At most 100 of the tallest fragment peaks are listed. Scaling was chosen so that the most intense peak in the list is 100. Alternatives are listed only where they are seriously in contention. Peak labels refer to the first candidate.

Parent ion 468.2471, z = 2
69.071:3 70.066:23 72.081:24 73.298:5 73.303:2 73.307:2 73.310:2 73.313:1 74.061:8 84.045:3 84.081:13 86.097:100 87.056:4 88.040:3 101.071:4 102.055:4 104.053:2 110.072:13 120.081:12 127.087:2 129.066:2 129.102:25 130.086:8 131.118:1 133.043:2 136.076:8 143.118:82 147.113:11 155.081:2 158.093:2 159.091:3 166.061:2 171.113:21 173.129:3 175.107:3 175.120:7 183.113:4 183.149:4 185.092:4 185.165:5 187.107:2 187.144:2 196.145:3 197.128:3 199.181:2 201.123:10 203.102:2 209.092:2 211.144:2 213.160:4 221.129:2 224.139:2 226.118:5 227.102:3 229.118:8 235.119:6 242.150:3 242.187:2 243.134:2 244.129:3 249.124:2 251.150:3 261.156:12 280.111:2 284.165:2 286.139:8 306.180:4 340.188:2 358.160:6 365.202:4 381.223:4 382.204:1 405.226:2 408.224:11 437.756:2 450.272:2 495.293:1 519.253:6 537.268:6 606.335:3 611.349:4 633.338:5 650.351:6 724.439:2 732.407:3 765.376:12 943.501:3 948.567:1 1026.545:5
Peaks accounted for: immonium E-H2O = 84.05; immonium K-NH3 = 84.08; immonium L/I = 86.10; immonium N = 87.06; immonium D = 88.04; immonium E = 102.06; immonium F = 120.08; y1-H2O = 129.10; y1-NH3 = 130.09; a2 = 143.12; y1 = 147.11; b2 = 171.11; int LD-CO = 201.12; int LD = 229.12; int LE = 243.13; y2-NH3 = 244.13; y2 = 261.16; b3 = 286.14; int DLE = 358.16; y3 = 408.22; y4-H2O = 519.25; y4 = 537.27; y5 = 650.35; y6 = 765.38
Best hit: GLDLEFNK (0.99)
Formula: C42H66N10O14
Error: +3.9 ppm
Share of listed intensity explained: 61%
Bond coverage: 6 of 7
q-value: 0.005
Protein's organism: Nematostella vectensis
Neutral mass: 934.480 Da
Stretches of unproven order: G1-L2

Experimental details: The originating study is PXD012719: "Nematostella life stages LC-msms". Organism(s): Nematostella vectensis. Eggs dejellied with cysteine; lysis in 8 M urea/ammonium bicarbonate, DTT/iodoacetamide, trypsin digestion, C18 StageTip desalting; nanoUHPLC 180-min gradient on 50 cm PepMap C18, Q Exactive Plus, data-dependent top-15 HCD. Cleaved with trypsin. Charge deconvolution was applied to those fragments whose charge was readable.